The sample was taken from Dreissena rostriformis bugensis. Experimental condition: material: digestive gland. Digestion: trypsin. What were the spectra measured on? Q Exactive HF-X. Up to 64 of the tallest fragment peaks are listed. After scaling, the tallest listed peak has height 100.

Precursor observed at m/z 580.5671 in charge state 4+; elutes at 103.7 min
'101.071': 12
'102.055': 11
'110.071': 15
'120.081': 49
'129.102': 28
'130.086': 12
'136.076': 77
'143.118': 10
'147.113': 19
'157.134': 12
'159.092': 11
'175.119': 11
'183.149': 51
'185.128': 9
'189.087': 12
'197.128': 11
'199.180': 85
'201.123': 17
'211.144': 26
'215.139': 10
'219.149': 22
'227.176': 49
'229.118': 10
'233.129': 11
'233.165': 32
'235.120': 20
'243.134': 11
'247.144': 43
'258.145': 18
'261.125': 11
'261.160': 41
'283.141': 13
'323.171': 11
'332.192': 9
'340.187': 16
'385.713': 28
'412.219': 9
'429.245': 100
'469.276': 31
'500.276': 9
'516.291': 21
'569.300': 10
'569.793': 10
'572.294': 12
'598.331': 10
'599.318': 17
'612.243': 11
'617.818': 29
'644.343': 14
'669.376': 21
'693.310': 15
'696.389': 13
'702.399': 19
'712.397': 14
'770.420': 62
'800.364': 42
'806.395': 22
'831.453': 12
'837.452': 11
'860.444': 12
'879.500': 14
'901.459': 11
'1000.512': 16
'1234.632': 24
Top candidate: LIYPLESGLVPHYTGHIPGQK 90%
Modified residues: none | Chemical formula: C109H167N27O29 | Theoretical neutral mass: 2318.2423 Da | Precursor error: -1.3 ppm | Matched intensity: 44% | Backbone bonds with an ion: 9 of 20 | Measured neutral mass: 2318.239 Da
Interpreted peaks:
ion	m/z
y1	147.113
y3	332.192
y4	429.245
y8	837.452
y9	1000.512
y10^2+	569.300
y11	1234.632
y11^2+	617.818
y11^3+	412.219
y16^2+	860.444
b2	227.176
y1-H2O	129.102
y1-NH3	130.086
y2-NH3	258.145
b4-H2O	469.276
a2	199.180
int PGQ	283.141
int PLE	340.187
int PHYTGH	693.310
immonium Q	101.071
immonium E	102.055
immonium H	110.071
immonium Y	136.076